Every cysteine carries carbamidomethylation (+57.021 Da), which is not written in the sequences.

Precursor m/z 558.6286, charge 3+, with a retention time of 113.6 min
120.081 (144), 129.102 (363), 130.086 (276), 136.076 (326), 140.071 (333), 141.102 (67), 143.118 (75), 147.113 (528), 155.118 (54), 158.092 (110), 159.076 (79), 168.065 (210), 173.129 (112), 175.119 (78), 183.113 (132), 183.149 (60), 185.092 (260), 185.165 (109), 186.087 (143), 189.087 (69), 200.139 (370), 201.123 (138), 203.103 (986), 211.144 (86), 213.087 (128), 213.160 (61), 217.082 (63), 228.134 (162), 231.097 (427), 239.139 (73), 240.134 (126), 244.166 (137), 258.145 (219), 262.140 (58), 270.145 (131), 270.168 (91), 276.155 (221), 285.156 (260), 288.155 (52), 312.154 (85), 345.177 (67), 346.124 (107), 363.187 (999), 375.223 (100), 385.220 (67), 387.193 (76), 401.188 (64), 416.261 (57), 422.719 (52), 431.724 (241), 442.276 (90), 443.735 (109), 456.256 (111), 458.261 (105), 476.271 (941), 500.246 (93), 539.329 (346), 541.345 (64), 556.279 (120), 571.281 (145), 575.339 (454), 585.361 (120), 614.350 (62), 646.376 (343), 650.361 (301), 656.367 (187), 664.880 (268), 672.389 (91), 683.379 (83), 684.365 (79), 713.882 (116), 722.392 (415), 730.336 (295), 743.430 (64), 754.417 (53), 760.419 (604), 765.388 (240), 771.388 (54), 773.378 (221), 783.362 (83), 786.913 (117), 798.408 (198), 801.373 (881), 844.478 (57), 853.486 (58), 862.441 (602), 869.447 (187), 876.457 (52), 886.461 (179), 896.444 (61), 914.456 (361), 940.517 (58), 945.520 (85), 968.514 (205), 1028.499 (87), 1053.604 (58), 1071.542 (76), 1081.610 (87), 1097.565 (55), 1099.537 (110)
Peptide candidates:
- TEDLRDAINAVISEK, 0.99
PTMs: none; Chemical formula: C70H120N20O27; Calculated monoisotopic mass: 1672.8632 Da; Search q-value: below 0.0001; Observed mass: 1672.864 Da; Order not shown by the fragments: L4-D6
Explained peaks: y1+ = 147.113, y2+ = 276.155, y3+ = 363.187, y4+ = 476.271, y5+ = 575.339, y6+ = 646.376, y7+ = 760.419, y12++ = 664.880, y13++ = 722.392, y14++ = 786.913, b2+ = 231.097, b3+ = 346.124, b6+ = 730.336, b7+ = 801.373, b7++ = 401.188, b8+ = 914.456, b9+ = 1028.499, b10+ = 1099.537, y1-H2O+ = 129.102, y1-NH3+ = 130.086, y2-H2O+ = 258.145, y3-H2O+ = 345.177, y4-H2O+ = 458.261, y12-NH3++ = 656.367, y13-NH3++ = 713.882, b2-H2O+ = 213.087, b7-H2O+ = 783.362, b8-H2O+ = 896.444, a2+ = 203.103, a7+ = 773.378, a8+ = 886.461, a10+ = 1071.542, int NA-CO = 158.092, int IS-CO = 173.129, int IS-H2O = 183.113, int VI-CO = 185.165, int NA = 186.087, int SE-CO = 189.087, int IN-CO = 200.139, int IS = 201.123, int VI = 213.160, int SE = 217.082, int IN = 228.134, int NAV = 285.156, int DLR = 385.220, int LRDA = 456.256, int DLRD = 500.246

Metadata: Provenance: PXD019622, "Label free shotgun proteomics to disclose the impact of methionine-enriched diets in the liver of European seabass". The sample material stems from Dicentrarchus labrax. Enzyme: trypsin. The mass spectrometer was Q Exactive.